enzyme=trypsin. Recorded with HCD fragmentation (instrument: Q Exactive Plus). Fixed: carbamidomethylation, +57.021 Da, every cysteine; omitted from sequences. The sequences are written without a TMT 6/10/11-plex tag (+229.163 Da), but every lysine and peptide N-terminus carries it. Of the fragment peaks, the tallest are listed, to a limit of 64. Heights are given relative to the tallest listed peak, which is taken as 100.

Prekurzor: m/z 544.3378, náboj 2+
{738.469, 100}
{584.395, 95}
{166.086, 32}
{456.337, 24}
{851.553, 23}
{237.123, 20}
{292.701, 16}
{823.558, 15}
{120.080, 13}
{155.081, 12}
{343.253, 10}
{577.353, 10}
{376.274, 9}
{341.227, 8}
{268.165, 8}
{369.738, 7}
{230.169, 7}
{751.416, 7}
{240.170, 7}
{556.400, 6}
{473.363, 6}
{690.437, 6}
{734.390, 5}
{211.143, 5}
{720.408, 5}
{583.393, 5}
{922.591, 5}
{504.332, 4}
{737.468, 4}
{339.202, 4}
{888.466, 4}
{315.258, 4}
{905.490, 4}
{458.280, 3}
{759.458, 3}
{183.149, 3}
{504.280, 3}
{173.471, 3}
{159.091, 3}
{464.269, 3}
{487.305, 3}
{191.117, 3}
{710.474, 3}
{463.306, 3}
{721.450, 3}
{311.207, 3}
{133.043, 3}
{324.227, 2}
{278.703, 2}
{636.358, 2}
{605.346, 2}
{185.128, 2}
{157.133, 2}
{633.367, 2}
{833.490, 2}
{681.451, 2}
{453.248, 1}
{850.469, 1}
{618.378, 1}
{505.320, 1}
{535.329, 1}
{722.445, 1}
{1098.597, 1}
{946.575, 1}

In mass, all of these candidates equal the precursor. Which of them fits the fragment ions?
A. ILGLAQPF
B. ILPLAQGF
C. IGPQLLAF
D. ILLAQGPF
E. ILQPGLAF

E; ILQPGLAF. A count of matched b and y ions gives 4 for A, 4 for B, 6 for C, 4 for D and 10 for E.

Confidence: almost certain, 99%
Labelled peaks:
120.080,immonium F
155.081,int PG
157.133,int LA-CO
166.086,y1+
185.128,int LA
230.169,intact tag
237.123,y2+
268.165,int PGL
315.258,a1+
339.202,int LQP
343.253,b1+
456.337,b2+
504.280,y5+
535.329,precursor-H2O++
556.400,a3+
584.395,b3+
681.451,b4+
710.474,a5+
738.469,b5+
823.558,a6+
851.553,b6+
922.591,b7+